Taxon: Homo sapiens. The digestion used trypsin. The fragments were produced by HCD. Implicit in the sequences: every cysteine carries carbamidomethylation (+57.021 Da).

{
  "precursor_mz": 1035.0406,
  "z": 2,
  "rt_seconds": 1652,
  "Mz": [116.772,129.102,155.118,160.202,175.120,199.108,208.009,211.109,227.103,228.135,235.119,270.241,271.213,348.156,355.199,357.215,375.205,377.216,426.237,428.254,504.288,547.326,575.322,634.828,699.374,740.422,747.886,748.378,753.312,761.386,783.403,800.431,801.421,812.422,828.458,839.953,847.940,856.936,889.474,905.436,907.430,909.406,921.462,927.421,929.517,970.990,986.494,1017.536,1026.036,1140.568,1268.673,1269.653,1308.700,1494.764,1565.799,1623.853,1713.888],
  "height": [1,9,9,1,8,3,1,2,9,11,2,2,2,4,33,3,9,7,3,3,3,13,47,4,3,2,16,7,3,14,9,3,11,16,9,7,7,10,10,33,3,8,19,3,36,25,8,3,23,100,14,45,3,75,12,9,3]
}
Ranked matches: {"KVQ(+0.98)FAPEKPGPQPSAETTR": "99%"}
Modifications: deamidation on Q3 | Elemental formula: C91H145N25O30 | Calculated mass: 2068.0589 Da | Source protein: Beta-arrestin-2 (ARRB2, P32121) | Location: 171-189 | Taxon: Homo sapiens | Measured neutral mass: 2068.067 Da | Order not fixed by the main ion series: P6-E7, P9-G10, P11-Q12, P13-E16
Annotated peaks: 175.120 = y1, 199.108 = int. PE-CO, 227.103 = int. PE, 348.156 = int. Q(+0.98)FA, 355.199 = int. PEK, 357.215 = b3, 377.216 = y3, 426.237 = int. APEK, 504.288 = b4, 547.326 = a5, 575.322 = b5, 747.886 = y14++, 761.386 = y7, 783.403 = y15++, 801.421 = b7, 847.940 = y16-H2O++, 856.936 = y16++, 921.462 = y17++, 929.517 = b8, 970.990 = y18++, 986.494 = y9, 1026.036 = precursor-H2O++, 1140.568 = y11, 1268.673 = y12, 1308.700 = b12, 1494.764 = y14, 1565.799 = y15